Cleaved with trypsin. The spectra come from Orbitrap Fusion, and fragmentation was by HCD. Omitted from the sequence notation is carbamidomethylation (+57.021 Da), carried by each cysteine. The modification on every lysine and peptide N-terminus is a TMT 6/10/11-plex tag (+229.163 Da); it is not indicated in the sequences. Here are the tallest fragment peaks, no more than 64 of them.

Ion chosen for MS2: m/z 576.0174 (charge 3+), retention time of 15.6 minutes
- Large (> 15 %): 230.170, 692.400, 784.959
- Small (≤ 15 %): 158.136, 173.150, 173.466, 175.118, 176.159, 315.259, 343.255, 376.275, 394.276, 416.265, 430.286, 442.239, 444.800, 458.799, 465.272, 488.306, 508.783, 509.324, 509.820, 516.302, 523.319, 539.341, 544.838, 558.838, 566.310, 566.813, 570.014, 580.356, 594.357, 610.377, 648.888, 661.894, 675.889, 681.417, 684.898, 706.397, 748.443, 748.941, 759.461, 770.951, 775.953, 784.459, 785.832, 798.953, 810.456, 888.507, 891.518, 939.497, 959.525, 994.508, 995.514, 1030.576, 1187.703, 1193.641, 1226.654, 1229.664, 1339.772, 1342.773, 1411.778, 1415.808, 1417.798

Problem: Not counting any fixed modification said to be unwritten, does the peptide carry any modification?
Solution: No, none.

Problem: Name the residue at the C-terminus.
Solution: K, lysine.

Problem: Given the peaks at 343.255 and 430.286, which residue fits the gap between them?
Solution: It works out to 87.031, which fits serine (S) (residue mass 87.032).

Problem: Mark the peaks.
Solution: 376.275 = y1, 539.341 = y2, 610.377 = y3, 681.417 = y4, 810.456 = y5, 939.497 = y6, 648.888 = y7++, 692.400 = y8++, 343.255 = b1, 430.286 = b2, 394.276 = b3++, 458.799 = b4++, 523.319 = b5++, 558.838 = b6++, 1187.703 = b7, 594.357 = b7++, 675.889 = b8++, 315.259 = a1, 570.014 = parent-H2O+++, 230.170 = cleaved tag

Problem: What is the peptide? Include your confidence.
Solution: ISKEEAAYK
How sure: firm

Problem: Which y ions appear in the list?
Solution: y1, y2, y3, y4, y5, y6, y7 and y8.

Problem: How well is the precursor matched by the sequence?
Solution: Against the calculated m/z of 576.0167, the error is +1.3 ppm.

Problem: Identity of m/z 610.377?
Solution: m/z 610.377 is labelled y3, which refers to the last 3 residues (AYK), charge 1+.